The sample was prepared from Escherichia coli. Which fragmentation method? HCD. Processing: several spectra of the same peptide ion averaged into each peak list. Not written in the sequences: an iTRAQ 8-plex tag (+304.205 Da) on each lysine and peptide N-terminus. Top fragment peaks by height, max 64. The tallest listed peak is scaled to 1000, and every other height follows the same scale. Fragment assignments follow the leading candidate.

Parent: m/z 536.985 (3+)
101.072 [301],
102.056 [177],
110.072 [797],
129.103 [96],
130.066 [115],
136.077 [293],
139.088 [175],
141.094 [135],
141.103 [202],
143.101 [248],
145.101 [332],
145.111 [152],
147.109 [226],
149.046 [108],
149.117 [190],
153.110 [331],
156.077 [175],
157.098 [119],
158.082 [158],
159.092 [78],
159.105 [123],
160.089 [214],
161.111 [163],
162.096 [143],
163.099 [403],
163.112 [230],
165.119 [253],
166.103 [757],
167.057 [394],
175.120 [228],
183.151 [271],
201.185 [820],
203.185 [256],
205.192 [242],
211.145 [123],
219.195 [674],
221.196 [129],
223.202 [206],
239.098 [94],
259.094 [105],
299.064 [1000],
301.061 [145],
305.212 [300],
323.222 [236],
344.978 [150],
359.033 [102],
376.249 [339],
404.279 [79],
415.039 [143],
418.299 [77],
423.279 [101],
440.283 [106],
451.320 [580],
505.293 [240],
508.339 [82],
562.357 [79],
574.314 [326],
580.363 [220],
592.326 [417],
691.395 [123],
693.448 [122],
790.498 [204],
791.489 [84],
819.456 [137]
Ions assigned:
  101.072 immonium Q
  102.056 immonium E
  305.212 cleaved tag
  376.249 b1
  451.320 y1
  505.293 b2
  562.357 y2-H2O
  574.314 b3-H2O
  580.363 y2
  592.326 b3
  691.395 b4
  693.448 y3
  790.498 y4
  791.489 y4 iso1
  819.456 b5
Interpretation: AESVQPLEK (confidence 99%)
PTMs: only the fixed ones; Taxon: Escherichia coli